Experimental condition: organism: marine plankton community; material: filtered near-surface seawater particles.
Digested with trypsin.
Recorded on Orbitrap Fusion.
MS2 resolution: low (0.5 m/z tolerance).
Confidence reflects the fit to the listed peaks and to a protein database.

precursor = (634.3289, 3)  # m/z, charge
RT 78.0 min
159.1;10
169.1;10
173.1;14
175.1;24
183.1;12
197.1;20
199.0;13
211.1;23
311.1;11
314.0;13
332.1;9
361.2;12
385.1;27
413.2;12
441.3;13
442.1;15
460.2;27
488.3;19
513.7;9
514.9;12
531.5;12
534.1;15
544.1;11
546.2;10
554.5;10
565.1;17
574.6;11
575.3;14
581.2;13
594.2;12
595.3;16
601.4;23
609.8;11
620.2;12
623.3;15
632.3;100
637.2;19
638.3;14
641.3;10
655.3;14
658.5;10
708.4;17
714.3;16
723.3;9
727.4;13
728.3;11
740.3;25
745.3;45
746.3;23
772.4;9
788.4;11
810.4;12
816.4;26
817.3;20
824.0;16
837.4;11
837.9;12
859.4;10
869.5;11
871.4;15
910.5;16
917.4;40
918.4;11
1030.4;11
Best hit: ESDVPIVMLTALGDVADR
How sure: 0.99
Modified residues: none; Formula: C81H137N21O29S; Monoisotopic mass: 1899.9612 Da; Error: +1.9 ppm; Measured neutral mass: 1899.965 Da; Residues the ladder does not order: E1-D3, V4-I6, A16-D17
Fragment assignments: {"175.1": "y1", "199.0": "b2-H2O", "314.0": "b3-H2O", "332.1": "b3", "361.2": "y3", "460.2": "y4", "575.3": "y5", "581.2": "y11^2", "623.3": "b6-H2O", "632.3": "y6", "641.3": "b6", "740.3": "b7", "745.3": "y7", "746.3": "y7 M+1", "816.4": "y8", "871.4": "b8", "917.4": "y9", "918.4": "y9 M+1"}